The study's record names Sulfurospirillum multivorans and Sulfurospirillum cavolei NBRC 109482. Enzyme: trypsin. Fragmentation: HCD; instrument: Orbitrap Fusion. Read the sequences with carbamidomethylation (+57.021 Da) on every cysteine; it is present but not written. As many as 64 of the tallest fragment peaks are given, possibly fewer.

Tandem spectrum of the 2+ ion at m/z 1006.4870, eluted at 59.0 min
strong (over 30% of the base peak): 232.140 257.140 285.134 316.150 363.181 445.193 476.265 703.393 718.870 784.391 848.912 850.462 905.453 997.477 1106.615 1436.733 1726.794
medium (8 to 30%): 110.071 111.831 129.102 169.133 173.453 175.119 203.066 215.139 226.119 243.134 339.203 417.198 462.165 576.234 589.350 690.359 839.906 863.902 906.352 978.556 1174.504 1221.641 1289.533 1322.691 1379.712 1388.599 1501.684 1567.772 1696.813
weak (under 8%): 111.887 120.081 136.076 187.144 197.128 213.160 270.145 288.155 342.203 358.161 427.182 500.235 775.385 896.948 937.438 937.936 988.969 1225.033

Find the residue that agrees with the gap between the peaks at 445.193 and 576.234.
The observed gap, 131.041, agrees with the residue mass of methionine (M), 131.040.

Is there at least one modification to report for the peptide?
No reportable modification.

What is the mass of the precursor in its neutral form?
Taking the proton mass 1.00728 off the m/z and then multiplying by 2 gives 2010.959 Da.

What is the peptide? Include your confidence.
SDIEMGGTDQKFNLLMGR 0.99

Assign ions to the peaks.
784.391 y14^2, 1436.733 y13, 445.193 b4, 850.462 y7, 905.453 y16^2, 1106.615 y9, 718.870 y13^2, 316.150 b3, 997.477 parent-H2O^2, 363.181 y3, 848.912 y15^2, 703.393 y6, 232.140 y2, 476.265 y4, 1567.772 y14, 1221.641 y10, 978.556 y8, 1379.712 y12, 243.134 internal-IE, 1322.691 y11, 175.119 y1, 690.359 y12^2, 589.350 y5, 839.906 y15-H2O^2, 417.198 a4, 203.066 b2, 1696.813 y15, 576.234 b5, 215.139 internal-IE-CO, 906.352 b9, 288.155 a3, 358.161 internal-DIE, 775.385 y14-H2O^2, 427.182 b4-H2O, 120.081 immonium F, 896.948 y16-NH3^2

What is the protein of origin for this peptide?
Tyrosine--tRNA ligase (tyrS, A0AA86DZ68, Sulfurospirillum multivorans), residues 187 to 204.

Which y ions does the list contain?
y1, y2, y3, y4, y5, y6, y7, y8, y9, y10, y11, y12, y13, y14, y15 and y16.

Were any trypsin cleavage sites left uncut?
Cleavage was missed after K11, for a total of 1.

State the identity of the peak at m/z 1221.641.
Ion y10 is the peak at m/z 1221.641: the last 10 residues (DQKFNLLMGR), charge 1+.